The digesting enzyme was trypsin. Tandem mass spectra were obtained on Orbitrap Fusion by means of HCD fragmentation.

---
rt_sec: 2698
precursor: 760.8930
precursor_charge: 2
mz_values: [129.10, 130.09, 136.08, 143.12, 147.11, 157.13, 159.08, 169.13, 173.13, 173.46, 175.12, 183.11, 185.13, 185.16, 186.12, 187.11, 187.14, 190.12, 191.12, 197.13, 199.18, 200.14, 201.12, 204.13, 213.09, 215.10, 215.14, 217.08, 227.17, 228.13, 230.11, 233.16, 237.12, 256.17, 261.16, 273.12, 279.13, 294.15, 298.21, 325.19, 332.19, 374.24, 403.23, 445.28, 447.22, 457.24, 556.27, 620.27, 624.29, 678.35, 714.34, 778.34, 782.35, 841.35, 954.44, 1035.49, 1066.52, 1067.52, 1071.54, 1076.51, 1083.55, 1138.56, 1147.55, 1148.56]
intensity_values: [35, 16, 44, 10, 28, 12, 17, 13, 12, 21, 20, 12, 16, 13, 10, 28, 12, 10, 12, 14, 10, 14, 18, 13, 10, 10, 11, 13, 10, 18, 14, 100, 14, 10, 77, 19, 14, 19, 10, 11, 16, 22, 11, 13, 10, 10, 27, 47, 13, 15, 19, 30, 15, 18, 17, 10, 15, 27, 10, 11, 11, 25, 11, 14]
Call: FIIAANIGTPNDM(+15.99)K 99%
Mods: oxidation on M13; Formula: C67H109N17O21S; Monoisotopic mass: 1519.7705 Da; Error: +0.6 ppm; Matched intensity: 43%; Bond coverage: 7 of 13; Observed mass: 1519.771 Da; Residues the ladder does not order: F1-I2, A5-I7, G8-T9, P10-D12
Peak annotations: 129.10 (y1-H2O); 130.09 (y1-NH3); 147.11 (y1); 233.16 (a2); 256.17 (int IAA); 261.16 (b2); 294.15 (y2); 298.21 (int IIA); 374.24 (b3); 445.28 (b4); 556.27 (y5-CH4SO); 620.27 (y5); 678.35 (y13-H2O++); 714.34 (y7-CH4SO); 778.34 (y7); 1076.51 (y10); 1083.55 (y11-CH4SO); 1147.55 (y11); 1148.56 (y11 isotope)